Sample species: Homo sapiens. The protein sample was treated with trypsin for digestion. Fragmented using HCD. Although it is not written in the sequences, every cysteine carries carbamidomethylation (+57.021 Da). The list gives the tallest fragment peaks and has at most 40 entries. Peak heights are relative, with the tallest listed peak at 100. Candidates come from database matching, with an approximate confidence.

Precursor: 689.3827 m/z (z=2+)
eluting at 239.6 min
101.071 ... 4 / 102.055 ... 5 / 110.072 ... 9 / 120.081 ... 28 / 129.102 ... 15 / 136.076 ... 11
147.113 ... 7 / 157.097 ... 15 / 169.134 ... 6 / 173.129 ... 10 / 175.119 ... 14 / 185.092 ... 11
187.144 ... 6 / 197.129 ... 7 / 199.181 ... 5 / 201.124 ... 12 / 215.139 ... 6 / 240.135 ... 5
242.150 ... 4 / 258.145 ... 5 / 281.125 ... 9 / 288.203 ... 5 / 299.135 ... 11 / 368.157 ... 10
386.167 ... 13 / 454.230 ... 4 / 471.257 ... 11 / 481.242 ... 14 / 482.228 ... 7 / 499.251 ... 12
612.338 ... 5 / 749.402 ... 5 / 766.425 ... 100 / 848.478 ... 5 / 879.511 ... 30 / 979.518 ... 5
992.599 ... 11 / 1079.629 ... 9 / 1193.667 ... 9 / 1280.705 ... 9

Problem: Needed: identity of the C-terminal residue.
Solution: Arginine, written R.

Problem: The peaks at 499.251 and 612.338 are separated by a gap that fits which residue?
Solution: For a gap of 113.087, the match is leucine or isoleucine (L/I), with residue mass 113.084.

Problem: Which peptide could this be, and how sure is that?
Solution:
1. PSNSLIPFLSFR | firm

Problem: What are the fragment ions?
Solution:
y6 766.43
y7 879.51
immonium F 120.08
a2 157.10
b5-H2O 481.24
y1 175.12
b4 386.17
SL internal 201.12
b5 499.25
a5 471.26
b3 299.14
b2 185.09
y8 992.60
SL-CO internal 173.13
b4-H2O 368.16
y11 1280.71
y9 1079.63
y10 1193.67
b3-H2O 281.13
b5-NH3 482.23
y6-NH3 749.40
b6 612.34

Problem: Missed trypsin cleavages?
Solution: Missed sites: 0.

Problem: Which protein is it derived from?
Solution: Serine/threonine-protein kinase MRCK gamma (CDC42BPG, Q6DT37), residues 808 to 819.